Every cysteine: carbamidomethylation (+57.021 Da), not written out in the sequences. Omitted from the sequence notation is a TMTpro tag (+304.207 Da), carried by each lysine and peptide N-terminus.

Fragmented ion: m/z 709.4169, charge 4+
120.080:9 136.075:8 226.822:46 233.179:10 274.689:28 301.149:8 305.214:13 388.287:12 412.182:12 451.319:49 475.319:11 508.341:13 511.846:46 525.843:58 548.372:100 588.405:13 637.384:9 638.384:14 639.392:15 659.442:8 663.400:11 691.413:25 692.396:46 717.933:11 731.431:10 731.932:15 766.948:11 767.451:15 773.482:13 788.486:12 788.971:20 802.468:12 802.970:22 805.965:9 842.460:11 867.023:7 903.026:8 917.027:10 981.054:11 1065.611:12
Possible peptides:
- VAIANVLKEEGFIEDFK, probable
Modifications: only the fixed ones
Molecular formula: C113[13C]21H215N23[15N]6O36
Theoretical neutral mass: 2833.6411 Da
Precursor mass error: -0.9 ppm
Share of listed intensity explained: 17%
Bond coverage: 7 of 16
Neutral mass: 2833.638 Da
Residues the ladder does not order: V1-A2, V6-G11, F12-I13, E14-F16
Ions assigned:
y1+ 451.319
cleaved tag 305.214
b3+ 588.405
b5+ 773.482
b2+ 475.319
y4+ 842.460
Imm-F 120.080
b4+ 659.442
b11++ 867.023

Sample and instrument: Proteins were subjected to digestion with trypsin. MS used: Orbitrap Fusion Lumos.